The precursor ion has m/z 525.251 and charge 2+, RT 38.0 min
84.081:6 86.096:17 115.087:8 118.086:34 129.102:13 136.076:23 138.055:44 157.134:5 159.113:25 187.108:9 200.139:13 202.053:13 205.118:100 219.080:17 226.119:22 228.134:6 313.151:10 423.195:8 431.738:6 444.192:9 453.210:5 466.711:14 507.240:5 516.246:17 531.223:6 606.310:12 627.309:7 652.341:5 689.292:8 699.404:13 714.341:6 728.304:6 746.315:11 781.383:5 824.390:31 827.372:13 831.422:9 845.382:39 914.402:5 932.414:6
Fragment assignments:
118.09	y1+ +V
205.12	y2+ +S
606.31	y7+
831.42	y9+ +PQ
219.08	b2+ +AM(ox)
444.19	b4+ +PQ
531.22	b5+ +S
689.29	b7+ +GT
746.32	b8+ +G
845.38	b9+ +V
932.41	b10+ +S
187.11	y2-H2O+
728.30	b8-H2O+
781.38	b9-CH4SO+
827.37	b9-H2O+
914.40	b10-H2O+
516.25	prec-H2O++
226.12	internal PQ
313.15	internal PQS
Best hit: AM(ox)PQSGTGVSV - 99%
Modified residues: oxidation on M2 | Matched intensity: 55% | Cleavages seen: 7 of 10 | Species: Homo sapiens | Precursor neutral mass: 1048.487 Da

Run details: The origin of the sample is Homo sapiens. Conditions of this sample: run type: fraction series; strain: SK-N-MC expressing HLA-A*02:01; material: cells; health: Ewing sarcoma; treatment: interferon gamma; dose: 100 IU/mL; time: 24 h; extract: HLA class I peptides (bb7.2 immunoprecipitation); fraction: 2. Protease treatment was omitted before the peptides were measured. Setup: Orbitrap Fusion, HCD.